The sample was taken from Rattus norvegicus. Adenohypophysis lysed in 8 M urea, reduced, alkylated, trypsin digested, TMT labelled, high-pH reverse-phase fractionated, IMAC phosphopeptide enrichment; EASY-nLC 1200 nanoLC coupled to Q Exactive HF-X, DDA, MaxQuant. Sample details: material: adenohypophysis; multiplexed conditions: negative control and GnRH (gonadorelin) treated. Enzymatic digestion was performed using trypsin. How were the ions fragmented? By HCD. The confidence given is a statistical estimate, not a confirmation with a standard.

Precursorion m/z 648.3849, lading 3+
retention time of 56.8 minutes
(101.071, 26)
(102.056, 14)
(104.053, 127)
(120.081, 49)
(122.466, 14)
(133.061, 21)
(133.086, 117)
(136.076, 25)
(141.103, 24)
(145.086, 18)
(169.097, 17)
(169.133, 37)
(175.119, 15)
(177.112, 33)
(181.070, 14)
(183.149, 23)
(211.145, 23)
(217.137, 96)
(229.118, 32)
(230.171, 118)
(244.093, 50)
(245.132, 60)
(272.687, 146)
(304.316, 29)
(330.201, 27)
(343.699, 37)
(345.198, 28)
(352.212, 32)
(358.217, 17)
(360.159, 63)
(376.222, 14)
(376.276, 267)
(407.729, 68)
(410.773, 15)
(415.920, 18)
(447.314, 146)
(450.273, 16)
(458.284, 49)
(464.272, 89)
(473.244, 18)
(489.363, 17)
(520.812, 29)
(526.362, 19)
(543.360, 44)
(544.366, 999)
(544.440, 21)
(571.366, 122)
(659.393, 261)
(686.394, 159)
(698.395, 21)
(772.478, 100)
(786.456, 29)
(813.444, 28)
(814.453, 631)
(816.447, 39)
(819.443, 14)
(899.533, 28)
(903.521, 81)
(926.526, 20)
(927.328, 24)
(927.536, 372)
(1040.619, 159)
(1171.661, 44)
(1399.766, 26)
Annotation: [(544.366, "y3"), (814.453, "b5"), (927.536, "b6"), (376.276, "y1"), (659.393, "y4"), (686.394, "b4"), (1040.619, "b7"), (447.314, "y2"), (272.687, "y3^2+"), (104.053, "Imm-M"), (571.366, "b3"), (230.171, "cleaved tag"), (772.478, "y5"), (217.137, "int(LM-28)"), (903.521, "y6"), (360.159, "int(MLD)"), (245.132, "int(LM)"), (244.093, "int(DQ)"), (458.284, "b2"), (1171.661, "b8"), (229.118, "int(LD)"), (786.456, "a5"), (345.198, "b1"), (330.201, "y4^2+"), (101.071, "Imm-Q"), (1399.766, "b10"), (141.103, "int(PA-28)"), (473.244, "int(LMLD)"), (358.217, "int(ILM)"), (169.097, "int(PA)")]
Rank 1: [TMT6plex]-DLLDQILMLDPAK[TMT6plex] - almost certain
Molecular formula: C82[13C]8H153N17[15N]2O25S | Cleavages seen: 12 of 12 | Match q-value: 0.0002 | Measured neutral mass: 1942.133 Da | Stretches of unproven order: none